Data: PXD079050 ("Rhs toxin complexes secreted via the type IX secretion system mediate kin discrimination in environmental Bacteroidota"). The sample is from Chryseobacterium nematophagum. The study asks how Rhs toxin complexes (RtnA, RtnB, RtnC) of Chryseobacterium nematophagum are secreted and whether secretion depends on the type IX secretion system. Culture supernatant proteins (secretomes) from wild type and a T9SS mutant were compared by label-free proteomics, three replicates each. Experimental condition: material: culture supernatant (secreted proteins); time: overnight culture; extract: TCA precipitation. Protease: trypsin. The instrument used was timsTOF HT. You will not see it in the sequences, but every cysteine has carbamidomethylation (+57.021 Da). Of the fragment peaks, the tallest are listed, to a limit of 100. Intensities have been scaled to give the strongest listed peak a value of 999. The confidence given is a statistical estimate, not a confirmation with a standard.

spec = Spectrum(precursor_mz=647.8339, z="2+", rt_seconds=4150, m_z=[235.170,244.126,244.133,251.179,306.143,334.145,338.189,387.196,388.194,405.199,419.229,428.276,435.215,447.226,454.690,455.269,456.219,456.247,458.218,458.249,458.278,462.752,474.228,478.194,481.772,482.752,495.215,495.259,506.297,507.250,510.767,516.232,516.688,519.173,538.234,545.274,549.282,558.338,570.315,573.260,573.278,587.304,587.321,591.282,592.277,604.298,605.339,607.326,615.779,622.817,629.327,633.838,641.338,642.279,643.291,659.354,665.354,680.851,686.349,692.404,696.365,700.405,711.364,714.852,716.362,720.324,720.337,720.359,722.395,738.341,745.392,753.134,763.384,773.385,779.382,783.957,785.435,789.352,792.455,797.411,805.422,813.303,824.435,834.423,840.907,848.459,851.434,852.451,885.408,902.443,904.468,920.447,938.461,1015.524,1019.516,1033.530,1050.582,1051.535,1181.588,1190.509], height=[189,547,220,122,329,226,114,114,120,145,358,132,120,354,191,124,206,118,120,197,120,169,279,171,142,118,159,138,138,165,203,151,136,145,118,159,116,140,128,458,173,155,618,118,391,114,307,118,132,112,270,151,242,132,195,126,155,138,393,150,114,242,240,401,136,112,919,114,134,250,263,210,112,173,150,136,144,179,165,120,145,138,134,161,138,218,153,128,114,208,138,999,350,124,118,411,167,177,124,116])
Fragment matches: y6 at 738.341; y7 +I at 851.434; y8 +S at 938.461; y9 +I at 1051.535; b2 +DK at 244.126; y6-H2O at 720.337; y8-H2O at 920.447; y9-H2O at 1033.530; b8-H2O^2 at 435.215
Top hit: DKISINSEFNK
Estimated probability: 90%
Molecular formula: C56H91N15O20; Calculated mass: 1293.6565 Da; Mass error: -2.5 ppm; Intensity explained: 19%; Cleavages seen: 4 of 10; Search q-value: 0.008; Precursor neutral mass: 1293.653 Da; Order not fixed by the main ion series: D1-K2, N6-K11